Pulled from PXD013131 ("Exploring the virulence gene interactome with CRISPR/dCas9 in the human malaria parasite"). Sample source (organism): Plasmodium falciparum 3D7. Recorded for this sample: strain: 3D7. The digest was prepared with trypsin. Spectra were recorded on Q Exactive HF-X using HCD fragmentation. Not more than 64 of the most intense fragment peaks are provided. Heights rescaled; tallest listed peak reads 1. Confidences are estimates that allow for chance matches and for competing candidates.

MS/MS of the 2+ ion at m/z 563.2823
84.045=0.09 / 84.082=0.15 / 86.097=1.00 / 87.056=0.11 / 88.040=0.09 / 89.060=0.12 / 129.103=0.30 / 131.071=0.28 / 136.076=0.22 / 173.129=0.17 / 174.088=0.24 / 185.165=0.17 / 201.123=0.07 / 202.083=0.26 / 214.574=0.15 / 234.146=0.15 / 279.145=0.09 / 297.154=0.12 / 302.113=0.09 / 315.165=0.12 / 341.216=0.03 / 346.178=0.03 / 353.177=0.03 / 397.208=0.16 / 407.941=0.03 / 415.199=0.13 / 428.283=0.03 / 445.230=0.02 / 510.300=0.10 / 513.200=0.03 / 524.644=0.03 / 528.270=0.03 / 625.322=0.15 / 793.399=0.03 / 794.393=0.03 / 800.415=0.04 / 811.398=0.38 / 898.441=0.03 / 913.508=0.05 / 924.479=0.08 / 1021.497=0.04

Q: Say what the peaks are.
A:
y2 +SK: 234.146
y3 +Y: 397.208
y4 +I: 510.300
y5 +D: 625.322
y6 +W: 811.398
y7 +I: 924.479
b2 +NS: 202.083
b3 +I: 315.165
y1-H2O: 129.103
y6-H2O: 793.399
b3-H2O: 297.154
a1: 87.056
a2: 174.088
int. SI-CO: 173.129
int. SI: 201.123
int. WD: 302.113
int. IWD: 415.199
imm K-NH3: 84.082
imm L/I: 86.097
imm D: 88.040
imm Y: 136.076

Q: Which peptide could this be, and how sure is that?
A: NSIWDIYSK [0.99]

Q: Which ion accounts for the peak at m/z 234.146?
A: The peak at m/z 234.146 is the ion y2, which here means the last 2 residues (SK), charge 1+.

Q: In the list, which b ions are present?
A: b2 and b3.

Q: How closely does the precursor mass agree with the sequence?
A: Theory gives m/z 563.2824; the error is then -0.2 ppm.

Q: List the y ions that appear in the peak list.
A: y2, y3, y4, y5, y6 and y7.